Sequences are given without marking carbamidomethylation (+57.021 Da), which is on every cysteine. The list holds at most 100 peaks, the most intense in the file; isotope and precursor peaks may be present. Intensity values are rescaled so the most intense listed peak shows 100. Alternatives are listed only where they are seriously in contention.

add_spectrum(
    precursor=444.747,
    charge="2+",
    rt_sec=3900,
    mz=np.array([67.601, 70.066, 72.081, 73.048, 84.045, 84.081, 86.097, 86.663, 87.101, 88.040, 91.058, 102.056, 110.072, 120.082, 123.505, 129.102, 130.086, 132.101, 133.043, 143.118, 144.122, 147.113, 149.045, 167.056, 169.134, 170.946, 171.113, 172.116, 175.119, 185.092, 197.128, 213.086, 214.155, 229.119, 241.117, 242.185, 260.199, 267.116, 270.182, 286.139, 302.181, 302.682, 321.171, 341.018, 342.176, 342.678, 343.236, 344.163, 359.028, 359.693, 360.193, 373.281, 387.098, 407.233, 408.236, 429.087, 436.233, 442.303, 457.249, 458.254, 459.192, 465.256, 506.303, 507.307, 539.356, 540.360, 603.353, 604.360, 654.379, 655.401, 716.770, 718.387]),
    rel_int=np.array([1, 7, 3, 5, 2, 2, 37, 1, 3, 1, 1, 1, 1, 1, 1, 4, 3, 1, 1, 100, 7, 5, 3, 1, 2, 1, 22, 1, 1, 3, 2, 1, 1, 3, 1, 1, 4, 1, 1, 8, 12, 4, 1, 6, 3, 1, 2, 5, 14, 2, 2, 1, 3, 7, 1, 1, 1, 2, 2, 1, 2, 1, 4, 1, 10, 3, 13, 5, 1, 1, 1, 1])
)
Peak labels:
147.113	y1
260.199	y2
407.233	y3
506.303	y4
603.353	y5
302.181	y5(2+)
718.387	y6
359.693	y6(2+)
171.113	b2
286.139	b3
129.102	y1-H2O
130.086	y1-NH3
242.185	y2-H2O
343.236	y3-CH4SO
442.303	y4-CH4SO
539.356	y5-CH4SO
270.182	y5-CH4SO(2+)
654.379	y6-CH4SO
143.118	a2
436.233	prec-NH3(2+)
169.134	PV-CO internal
185.092	DP-CO internal
197.128	PV internal
213.086	DP internal
229.119	LD internal
344.163	PVM(ox) internal
360.193	VM(ox)L internal
457.249	PVM(ox)L internal
459.192	DPVM(ox) internal
70.066	imm(P)
72.081	imm(V)
84.081	imm(K-NH3)
86.097	imm(L/I)
88.040	imm(D)
87.101	imm(L/I) isotope
144.122	a2 isotope
172.116	b2 isotope
302.682	y5(2+) isotope
408.236	y3 isotope
458.254	PVM(ox)L internal isotope
507.307	y4 isotope
540.360	y5-CH4SO isotope
604.360	y5 isotope
Leading candidate: GLDPVM(ox)LK
Assignment confidence: secure
Also possible: none
PTMs: oxidation on M6 | Elemental formula: C39H69N9O12S | Monoisotopic mass: 887.4786 Da | Species: Helicobacter pylori | Measured neutral mass: 887.479 Da | Residues whose order the peaks leave open: G1-L2

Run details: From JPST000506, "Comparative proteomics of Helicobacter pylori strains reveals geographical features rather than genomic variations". Sample conditions: organism: Helicobacter pylori. Proteolysis was carried out with trypsin.